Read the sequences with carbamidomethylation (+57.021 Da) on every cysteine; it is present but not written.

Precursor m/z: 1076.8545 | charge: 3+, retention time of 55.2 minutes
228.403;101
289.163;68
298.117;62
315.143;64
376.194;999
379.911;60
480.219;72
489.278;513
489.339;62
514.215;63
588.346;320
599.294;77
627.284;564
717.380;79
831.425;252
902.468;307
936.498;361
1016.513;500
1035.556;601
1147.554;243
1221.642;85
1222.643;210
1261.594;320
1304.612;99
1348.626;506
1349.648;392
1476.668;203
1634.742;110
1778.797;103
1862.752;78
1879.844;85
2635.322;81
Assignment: LNDHFPLVVWQTGSGTQSNMNANEVISNR (0.99)
Chemical formula: C138H214N42O46S
Monoisotopic mass: 3227.5418 Da
Error: -0.0 ppm
Share of listed intensity explained: 84%
Protein: Fumarate hydratase class II (fumC, Q9A6I5)
Location: 85-113
Organism: Caulobacter vibrioides
Neutral mass: 3227.542 Da
Residues the ladder does not order: L1-H4, P6-V8, G13-S14, G15-T16, N28-R29
Fragment matches: {"289.163": "y2", "315.143": "int. WQ", "376.194": "y3", "480.219": "b4", "489.278": "y4", "588.346": "y5", "599.294": "a5", "627.284": "b5", "717.380": "y6", "831.425": "y7", "902.468": "y8", "936.498": "b8", "1016.513": "y9", "1035.556": "b9", "1147.554": "y10", "1221.642": "b10", "1261.594": "y11", "1348.626": "y12", "1476.668": "y13", "1634.742": "y15", "1778.797": "y17", "1879.844": "y18"}

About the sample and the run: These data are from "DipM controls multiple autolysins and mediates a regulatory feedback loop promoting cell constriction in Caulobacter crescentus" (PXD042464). Origin (species): Caulobacter vibrioides. The sample: strain: NA1000 derivative; material: cells; extract: anti-FLAG co-immunoprecipitation after formaldehyde crosslinking. Cleavage enzyme: trypsin. Fragment spectra were generated by HCD and measured on Q Exactive Plus.